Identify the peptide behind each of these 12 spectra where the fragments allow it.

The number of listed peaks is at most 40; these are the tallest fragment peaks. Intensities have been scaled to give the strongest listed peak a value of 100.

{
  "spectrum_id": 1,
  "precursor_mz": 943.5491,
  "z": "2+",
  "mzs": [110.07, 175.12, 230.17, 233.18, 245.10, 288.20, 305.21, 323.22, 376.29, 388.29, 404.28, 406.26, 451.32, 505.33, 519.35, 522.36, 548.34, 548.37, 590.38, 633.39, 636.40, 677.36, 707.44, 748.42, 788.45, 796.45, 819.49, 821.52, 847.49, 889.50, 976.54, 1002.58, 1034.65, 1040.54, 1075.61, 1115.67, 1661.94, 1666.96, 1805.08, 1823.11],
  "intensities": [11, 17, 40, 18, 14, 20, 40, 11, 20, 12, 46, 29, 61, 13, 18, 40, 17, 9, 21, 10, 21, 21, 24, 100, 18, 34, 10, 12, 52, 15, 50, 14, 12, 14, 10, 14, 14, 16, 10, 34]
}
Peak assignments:
ion	m/z
intact tag	305.21
b1	406.26
y1	451.32
y2-NH3	505.33
b2	519.35
y2	522.36
b3	590.38
y3	636.40
y4	707.44
b5-CH4SO	788.45
b6-CH4SO	889.50
b7-CH4SO	1002.58
y7	1034.65
b8-CH4SO	1115.67
Peptide matches:
  [TMTpro]-TLAM[Oxidation]DTILANAK[TMTpro], firm

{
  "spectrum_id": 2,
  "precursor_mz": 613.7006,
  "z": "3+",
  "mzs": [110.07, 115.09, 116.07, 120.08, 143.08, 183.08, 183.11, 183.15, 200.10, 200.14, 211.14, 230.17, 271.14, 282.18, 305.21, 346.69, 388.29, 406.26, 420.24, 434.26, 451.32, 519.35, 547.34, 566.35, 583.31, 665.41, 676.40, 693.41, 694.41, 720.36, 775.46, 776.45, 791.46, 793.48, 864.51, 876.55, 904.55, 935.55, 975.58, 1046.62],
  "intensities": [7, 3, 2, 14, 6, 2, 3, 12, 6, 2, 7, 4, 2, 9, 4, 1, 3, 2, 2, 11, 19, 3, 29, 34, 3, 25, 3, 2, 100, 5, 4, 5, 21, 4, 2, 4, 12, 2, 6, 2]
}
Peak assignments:
ion	m/z
AA-CO internal	115.09
imm. F	120.08
AA internal	143.08
PI-CO internal	183.15
AQ internal	200.10
PI internal	211.14
AAQ internal	271.14
PIA internal	282.18
intact tag	305.21
a1	406.26
b1	434.26
y1	451.32
a2	519.35
b2	547.34
y2	566.35
y3	665.41
b3-H2O	676.40
b3	694.41
y4-H2O	775.46
y4-NH3	776.45
b4	791.46
y4	793.48
y5	864.51
a5	876.55
b5	904.55
y6	935.55
b6	975.58
b7	1046.62
Peptide matches:
  [TMTpro]-ELFPIAAQVDK[TMTpro], firm

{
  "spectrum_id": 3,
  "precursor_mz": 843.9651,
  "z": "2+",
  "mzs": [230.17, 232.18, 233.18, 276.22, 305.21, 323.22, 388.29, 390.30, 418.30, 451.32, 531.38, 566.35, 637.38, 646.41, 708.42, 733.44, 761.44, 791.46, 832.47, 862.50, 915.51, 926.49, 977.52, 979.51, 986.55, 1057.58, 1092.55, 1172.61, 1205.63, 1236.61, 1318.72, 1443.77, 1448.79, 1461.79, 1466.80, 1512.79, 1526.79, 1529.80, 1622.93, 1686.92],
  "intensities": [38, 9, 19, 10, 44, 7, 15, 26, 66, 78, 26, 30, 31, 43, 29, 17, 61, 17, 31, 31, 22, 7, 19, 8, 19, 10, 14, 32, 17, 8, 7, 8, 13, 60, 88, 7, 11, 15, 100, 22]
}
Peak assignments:
ion	m/z
intact tag	305.21
a1	390.30
b1	418.30
y1	451.32
b2	531.38
y2	566.35
y3	637.38
b3	646.41
y4	708.42
a4	733.44
b4	761.44
y5-CH4SO	791.46
b5	832.47
y6-CH4SO	862.50
b6-CH4SO	915.51
y6	926.49
y7-CH4SO	977.52
b6	979.51
b7-CH4SO	986.55
b8-CH4SO	1057.58
y8-CH4SO	1092.55
b9-CH4SO	1172.61
y9-CH4SO	1205.63
b9	1236.61
p	1686.92
Peptide matches:
  [TMTpro]-LLDDAM[Oxidation]AADK[TMTpro], firm

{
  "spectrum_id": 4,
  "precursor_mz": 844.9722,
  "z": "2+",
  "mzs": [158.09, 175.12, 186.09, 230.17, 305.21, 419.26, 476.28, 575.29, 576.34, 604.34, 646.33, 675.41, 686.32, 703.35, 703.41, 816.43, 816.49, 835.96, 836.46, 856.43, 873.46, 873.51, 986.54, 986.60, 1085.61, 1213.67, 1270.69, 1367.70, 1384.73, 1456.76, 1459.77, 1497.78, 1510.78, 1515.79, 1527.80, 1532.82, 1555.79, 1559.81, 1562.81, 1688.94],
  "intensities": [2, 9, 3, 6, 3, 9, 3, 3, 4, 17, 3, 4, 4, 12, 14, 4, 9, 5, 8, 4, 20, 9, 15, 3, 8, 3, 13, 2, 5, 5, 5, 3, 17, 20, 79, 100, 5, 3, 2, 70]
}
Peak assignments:
ion	m/z
y1-NH3	158.09
y1	175.12
GAG internal	186.09
intact tag	305.21
b1	419.26
b2	476.28
y5	575.29
a3	576.34
b3	604.34
y6	646.33
a4	675.41
y7-NH3	686.32
y7	703.35
b4	703.41
y8	816.43
b5	816.49
p-H2O 2+	835.96
p-NH3 2+	836.46
y9-NH3	856.43
y9	873.46
b6	873.51
y10	986.54
b7	986.60
y11	1085.61
y12	1213.67
y13	1270.69
p	1688.94
Peptide matches:
  [TMTpro]-NGQVIGIGAGQQSR, firm

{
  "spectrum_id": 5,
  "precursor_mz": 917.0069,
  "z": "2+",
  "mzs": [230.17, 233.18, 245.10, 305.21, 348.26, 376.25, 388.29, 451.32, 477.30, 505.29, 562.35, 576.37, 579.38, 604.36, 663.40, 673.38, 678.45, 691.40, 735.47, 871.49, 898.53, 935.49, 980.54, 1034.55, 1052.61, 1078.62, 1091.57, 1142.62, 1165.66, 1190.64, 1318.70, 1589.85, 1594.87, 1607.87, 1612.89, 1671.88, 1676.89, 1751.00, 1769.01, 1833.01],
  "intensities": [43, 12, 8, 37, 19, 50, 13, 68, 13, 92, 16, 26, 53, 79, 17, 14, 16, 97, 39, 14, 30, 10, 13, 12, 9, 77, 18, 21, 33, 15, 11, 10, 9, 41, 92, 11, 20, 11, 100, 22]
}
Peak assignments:
ion	m/z
PM[Oxidation] internal	245.10
intact tag	305.21
a1	348.26
b1	376.25
y1	451.32
a2	477.30
b2	505.29
y2-NH3	562.35
a3	576.37
y2	579.38
b3	604.36
a4	663.40
b4-H2O	673.38
y3	678.45
b4	691.40
y4	735.47
b6-CH4SO	871.49
y5	898.53
b6	935.49
b7-CH4SO	1034.55
y7-CH4SO	1078.62
b8-CH4SO	1091.57
y7	1142.62
y8-CH4SO	1165.66
b9-CH4SO	1190.64
b10-CH4SO	1318.70
p	1833.01
Peptide matches:
  [TMTpro]-AEVSPM[Oxidation]YGVQK[TMTpro], firm

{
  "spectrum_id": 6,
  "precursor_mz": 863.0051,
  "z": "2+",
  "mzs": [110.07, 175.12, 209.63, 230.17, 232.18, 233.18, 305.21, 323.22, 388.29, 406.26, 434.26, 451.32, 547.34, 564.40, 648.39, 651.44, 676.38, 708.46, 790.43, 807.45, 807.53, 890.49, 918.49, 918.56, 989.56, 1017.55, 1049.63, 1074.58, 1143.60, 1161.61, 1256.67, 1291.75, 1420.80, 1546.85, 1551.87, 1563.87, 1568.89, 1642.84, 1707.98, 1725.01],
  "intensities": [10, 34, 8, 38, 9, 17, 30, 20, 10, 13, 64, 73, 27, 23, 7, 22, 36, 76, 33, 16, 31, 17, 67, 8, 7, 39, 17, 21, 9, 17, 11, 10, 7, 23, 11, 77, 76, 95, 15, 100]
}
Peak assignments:
ion	m/z
intact tag	305.21
a1	406.26
b1	434.26
y1	451.32
b2	547.34
y2	564.40
a3	648.39
y3	651.44
b3	676.38
y4	708.46
b4	790.43
y5	807.53
a5	890.49
b5	918.49
y6-NH3	918.56
a6	989.56
b6	1017.55
y7	1049.63
b7	1074.58
b8-H2O	1143.60
b8	1161.61
b9-H2O	1256.67
y9	1291.75
p	1725.01
Peptide matches:
  [TMTpro]-ELENQVGSLK[TMTpro], firm

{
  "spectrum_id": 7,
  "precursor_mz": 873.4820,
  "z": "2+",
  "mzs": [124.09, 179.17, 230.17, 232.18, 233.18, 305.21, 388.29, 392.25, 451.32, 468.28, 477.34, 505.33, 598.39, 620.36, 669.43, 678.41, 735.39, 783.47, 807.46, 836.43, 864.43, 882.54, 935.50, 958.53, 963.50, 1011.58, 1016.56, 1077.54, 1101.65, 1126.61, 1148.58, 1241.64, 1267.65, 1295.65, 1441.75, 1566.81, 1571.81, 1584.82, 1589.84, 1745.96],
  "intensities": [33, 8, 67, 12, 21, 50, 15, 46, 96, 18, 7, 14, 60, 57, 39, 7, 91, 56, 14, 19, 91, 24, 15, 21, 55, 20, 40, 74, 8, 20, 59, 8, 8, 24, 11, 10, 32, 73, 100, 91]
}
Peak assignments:
ion	m/z
intact tag	305.21
b1	392.25
y1	451.32
a2	477.34
b2	505.33
y2	598.39
b3	620.36
y3	669.43
b4	735.39
y4	783.47
a5	836.43
b5	864.43
y5	882.54
a6	935.50
b6	963.50
y6	1011.58
b7	1077.54
y7	1126.61
b8	1148.58
y8	1241.64
a9	1267.65
b9	1295.65
p	1745.96
Peptide matches:
  [TMTpro]-SLDDEVNAFK[TMTpro], firm

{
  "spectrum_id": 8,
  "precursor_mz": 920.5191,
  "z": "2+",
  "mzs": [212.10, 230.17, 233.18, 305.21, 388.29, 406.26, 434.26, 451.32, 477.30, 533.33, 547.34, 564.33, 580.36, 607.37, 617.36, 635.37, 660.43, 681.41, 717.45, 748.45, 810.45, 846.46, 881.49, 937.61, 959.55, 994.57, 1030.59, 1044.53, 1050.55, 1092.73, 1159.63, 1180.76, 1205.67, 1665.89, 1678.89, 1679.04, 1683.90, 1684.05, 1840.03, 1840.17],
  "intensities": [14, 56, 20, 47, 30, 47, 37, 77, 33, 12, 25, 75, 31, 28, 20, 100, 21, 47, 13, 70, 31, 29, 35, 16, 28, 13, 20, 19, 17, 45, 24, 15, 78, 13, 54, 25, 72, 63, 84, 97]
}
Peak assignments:
ion	m/z
PN internal	212.10
intact tag	305.21
b1	406.26
y1	451.32
b2	477.30
b3	564.33
y2	580.36
a4	607.37
b4-H2O	617.36
b4	635.37
y3	681.41
y4	810.45
b6	846.46
y5	881.49
b7	959.55
y6	994.57
b8	1030.59
b9	1159.63
y8	1205.67
p	1840.03
Peptide matches:
  [TMTpro]-TASAPNLAETEK[TMTpro], firm

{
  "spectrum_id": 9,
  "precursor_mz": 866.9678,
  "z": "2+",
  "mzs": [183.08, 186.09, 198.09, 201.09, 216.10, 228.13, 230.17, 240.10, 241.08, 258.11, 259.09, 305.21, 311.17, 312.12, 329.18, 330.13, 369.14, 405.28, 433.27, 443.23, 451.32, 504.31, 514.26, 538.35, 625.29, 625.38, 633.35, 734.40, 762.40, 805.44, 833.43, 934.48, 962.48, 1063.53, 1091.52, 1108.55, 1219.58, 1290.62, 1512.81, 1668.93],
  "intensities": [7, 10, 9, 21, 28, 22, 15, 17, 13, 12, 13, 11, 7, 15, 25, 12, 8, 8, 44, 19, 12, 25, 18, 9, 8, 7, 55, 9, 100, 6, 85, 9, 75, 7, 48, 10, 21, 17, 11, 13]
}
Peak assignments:
ion	m/z
intact tag	305.21
y1	451.32
y2	538.35
y3	625.38
b7	1108.55
Peptide matches:
  [TMTpro]-AEM[Oxidation]EDLVSSK[TMTpro], good

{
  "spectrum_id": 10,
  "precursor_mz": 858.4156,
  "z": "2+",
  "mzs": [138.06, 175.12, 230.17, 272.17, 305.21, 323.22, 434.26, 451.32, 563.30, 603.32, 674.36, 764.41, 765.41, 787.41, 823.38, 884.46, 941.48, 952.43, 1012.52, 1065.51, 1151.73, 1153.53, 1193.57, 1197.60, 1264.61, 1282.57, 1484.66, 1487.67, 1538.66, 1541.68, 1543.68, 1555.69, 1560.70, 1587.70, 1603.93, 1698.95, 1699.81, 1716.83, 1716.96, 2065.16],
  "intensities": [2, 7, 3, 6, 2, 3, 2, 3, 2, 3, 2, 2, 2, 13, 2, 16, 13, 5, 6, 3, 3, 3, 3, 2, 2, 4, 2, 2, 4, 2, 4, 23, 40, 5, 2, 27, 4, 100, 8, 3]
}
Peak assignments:
ion	m/z
y1	175.12
intact tag	305.21
b1	434.26
b2	563.30
y6	764.41
b4	823.38
b5	952.43
b6	1065.51
y9	1153.53
b7	1193.57
b8	1264.61
y10	1282.57
Peptide matches:
  [TMTpro]-EEMEELQAYNR, good

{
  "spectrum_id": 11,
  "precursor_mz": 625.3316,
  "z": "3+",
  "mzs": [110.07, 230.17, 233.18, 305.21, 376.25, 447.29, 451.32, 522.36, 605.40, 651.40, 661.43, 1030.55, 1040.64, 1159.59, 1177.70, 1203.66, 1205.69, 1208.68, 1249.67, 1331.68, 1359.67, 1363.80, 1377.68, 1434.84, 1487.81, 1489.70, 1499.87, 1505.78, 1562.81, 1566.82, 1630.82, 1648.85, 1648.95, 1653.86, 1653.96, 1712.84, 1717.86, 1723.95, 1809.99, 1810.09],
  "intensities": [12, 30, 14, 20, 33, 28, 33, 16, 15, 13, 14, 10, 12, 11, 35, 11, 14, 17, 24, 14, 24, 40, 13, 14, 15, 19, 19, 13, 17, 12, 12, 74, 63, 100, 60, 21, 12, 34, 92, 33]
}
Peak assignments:
ion	m/z
intact tag	305.21
y1	451.32
y3	651.40
a3	661.43
b6-CH4SO	1030.55
b7-CH4SO	1159.59
b9-CH4SO	1359.67
Peptide matches:
  [TMTpro]-VREM[Oxidation]EEEAEK[TMTpro], tentative

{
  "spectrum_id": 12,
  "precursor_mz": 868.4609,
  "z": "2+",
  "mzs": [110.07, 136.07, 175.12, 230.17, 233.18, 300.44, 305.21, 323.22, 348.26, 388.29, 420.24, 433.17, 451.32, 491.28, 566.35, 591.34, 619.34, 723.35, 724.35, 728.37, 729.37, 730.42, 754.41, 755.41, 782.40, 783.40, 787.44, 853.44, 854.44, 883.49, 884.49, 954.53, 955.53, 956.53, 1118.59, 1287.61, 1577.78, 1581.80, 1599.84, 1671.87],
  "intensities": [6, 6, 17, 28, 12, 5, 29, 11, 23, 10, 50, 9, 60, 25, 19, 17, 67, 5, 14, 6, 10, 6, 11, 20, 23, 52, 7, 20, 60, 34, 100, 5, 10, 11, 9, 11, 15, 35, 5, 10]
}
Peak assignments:
ion	m/z
intact tag	305.21
b1	420.24
PGYD internal	433.17
y1	451.32
b2	491.28
y2	566.35
a3	591.34
b3	619.34
a4	754.41
b4	782.40
b5	853.44
y5	883.49
y6	954.53
Peptide matches:
  [TMTpro]-DAQYAPGYDK[TMTpro], firm

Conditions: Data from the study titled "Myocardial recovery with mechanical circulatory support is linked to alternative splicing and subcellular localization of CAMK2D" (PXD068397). Sample origin: Homo sapiens. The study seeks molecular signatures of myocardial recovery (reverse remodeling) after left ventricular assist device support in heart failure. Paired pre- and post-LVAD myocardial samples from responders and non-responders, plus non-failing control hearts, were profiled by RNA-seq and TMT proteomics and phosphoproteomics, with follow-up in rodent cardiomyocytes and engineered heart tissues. The enzyme used for digestion was trypsin. Recorded on Q Exactive HF-X. Processing: isotope clusters collapsed and converted to charge 1; other peaks left as measured.